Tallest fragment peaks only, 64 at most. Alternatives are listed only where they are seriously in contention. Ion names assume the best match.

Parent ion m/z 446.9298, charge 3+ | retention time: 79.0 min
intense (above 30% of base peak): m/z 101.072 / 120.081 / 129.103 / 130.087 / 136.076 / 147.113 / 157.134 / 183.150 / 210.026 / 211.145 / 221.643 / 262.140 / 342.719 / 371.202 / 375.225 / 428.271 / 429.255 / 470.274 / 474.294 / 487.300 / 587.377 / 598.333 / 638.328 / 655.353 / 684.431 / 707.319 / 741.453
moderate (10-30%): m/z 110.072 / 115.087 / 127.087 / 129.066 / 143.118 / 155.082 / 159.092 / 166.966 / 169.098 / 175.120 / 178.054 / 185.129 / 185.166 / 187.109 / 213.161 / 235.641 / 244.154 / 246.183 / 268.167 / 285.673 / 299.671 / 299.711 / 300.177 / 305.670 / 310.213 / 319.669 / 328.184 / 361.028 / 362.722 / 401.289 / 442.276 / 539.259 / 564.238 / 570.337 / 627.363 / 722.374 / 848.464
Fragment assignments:
655.35 → b6
474.29 → y4
147.11 → y1
470.27 → b4
375.23 → y3
741.45 → y7
262.14 → y2
129.10 → y1-H2O
342.72 → y6(2+)
638.33 → b6-NH3
587.38 → y5
371.20 → b3
684.43 → y6
101.07 → imm Q
130.09 → y1-NH3
598.33 → b5
211.15 → int. PL
120.08 → b2-NH3(2+)
183.15 → int. PL-CO
127.09 → int. GP-CO
310.21 → int. PLV
627.36 → a6
155.08 → int. GP
442.28 → a4
185.17 → int. LV-CO
268.17 → int. GPL
328.18 → b6(2+)
213.16 → int. LV
299.67 → b5(2+)
319.67 → b6-NH3(2+)
848.46 → b8-NH3
235.64 → b4(2+)
570.34 → a5
Plausible peptides:
* VRDVQGPLVLDK: 99%
Calculated monoisotopic mass: 1337.7667 Da
Error: +0.6 ppm
Bond coverage: 9 of 11
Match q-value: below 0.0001
Organism: Mus musculus

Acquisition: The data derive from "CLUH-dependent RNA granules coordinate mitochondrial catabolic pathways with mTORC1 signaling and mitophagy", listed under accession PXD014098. The specimen is from Mus musculus. Conditions of this sample: material: primary hepatocytes; genotype: liver-specific Cluh knockout. Enzyme used for proteolysis: trypsin. The instrument in this experiment was Q Exactive; ions were fragmented by HCD.